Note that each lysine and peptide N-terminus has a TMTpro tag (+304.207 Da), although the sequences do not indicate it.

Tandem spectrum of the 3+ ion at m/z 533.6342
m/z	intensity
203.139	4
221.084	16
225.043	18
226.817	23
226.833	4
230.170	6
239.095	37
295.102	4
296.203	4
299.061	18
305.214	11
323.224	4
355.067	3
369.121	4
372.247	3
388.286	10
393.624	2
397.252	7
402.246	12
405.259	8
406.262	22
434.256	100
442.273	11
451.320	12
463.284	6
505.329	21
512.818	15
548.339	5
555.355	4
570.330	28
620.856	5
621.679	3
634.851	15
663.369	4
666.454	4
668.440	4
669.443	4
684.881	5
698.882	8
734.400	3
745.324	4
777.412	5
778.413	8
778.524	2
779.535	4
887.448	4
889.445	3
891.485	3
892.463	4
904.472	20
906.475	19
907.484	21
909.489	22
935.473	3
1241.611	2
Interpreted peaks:
- 570.330: b5^2
- 406.262: b1
- 634.851: b6^2
- 512.818: b4^2
- 305.214: cleaved tag
- 698.882: b7^2
- 463.284: b2
- 203.139: y2
- 734.400: b8^2
Interpretation: TGEKDEQAL (prob. 99%)
PTMs: only the fixed ones; Intensity explained: 19%; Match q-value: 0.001; Order not shown by the fragments: E3-K4

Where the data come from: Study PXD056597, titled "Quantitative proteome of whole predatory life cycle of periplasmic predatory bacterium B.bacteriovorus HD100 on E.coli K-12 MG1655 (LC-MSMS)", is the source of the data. Species: Bdellovibrio bacteriovorus HD100. Conditions of this sample: strain: HD100 and K-12 MG1655; material: cell pellet; genotype: wild type; medium: Ca/HEPES buffer. The enzyme used for digestion was trypsin. Acquisition was done on Orbitrap Fusion Lumos.